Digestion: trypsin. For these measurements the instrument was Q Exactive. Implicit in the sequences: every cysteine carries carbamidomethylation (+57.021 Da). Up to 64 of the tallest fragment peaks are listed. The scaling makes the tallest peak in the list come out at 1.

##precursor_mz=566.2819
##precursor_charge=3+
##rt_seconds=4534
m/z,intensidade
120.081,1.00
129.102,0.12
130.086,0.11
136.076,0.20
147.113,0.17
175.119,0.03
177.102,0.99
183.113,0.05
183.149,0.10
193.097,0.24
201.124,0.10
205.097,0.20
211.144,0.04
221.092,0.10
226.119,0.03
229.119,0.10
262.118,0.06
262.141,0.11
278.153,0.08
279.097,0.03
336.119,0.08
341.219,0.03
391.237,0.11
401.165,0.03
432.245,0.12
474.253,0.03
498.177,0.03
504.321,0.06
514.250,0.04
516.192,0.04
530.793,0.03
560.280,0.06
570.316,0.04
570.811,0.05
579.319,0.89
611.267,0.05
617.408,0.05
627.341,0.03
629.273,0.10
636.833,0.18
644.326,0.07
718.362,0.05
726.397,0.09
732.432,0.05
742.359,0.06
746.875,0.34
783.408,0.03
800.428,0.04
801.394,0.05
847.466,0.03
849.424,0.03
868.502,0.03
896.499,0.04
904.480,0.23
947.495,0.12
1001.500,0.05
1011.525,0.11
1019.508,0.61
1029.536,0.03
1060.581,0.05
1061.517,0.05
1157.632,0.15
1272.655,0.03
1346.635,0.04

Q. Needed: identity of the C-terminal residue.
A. It is lysine (K).

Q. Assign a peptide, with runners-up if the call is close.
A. GFGYDPIFRPDGLDK
Confidence: 99%
Competing matches: none

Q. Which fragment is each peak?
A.
120.081,imm. F
177.102,a2
579.319,y10++
746.875,y13++
193.097,int. GY-CO
136.076,imm. Y
205.097,b2
636.833,y11++
147.113,y1
1157.632,y10
129.102,y1-H2O
432.245,y4
947.495,y8
262.141,y2
130.086,y1-NH3
221.092,int. GY
183.149,int. PI-CO
726.397,int. PIFRPD
336.119,int. GYD
644.326,y6
262.118,b3
560.280,prec-H2O+++
570.811,y10-NH3++
1060.581,y9
570.316,y10-H2O++
800.428,y7
211.144,int. PI
1272.655,y11
474.253,y8++
279.097,int. YD
530.793,y9++
Probably co-isolated: IDGDDLLIMK, charge 2, m/z 566.80; its peaks: b2 229.119, y2 278.153, y3 391.237, b4 401.165, y4 504.321, b5 516.192, y5 617.408, b6 629.273, y6 732.432, b7 742.359, y7 847.466, y8 904.480, y9 1019.508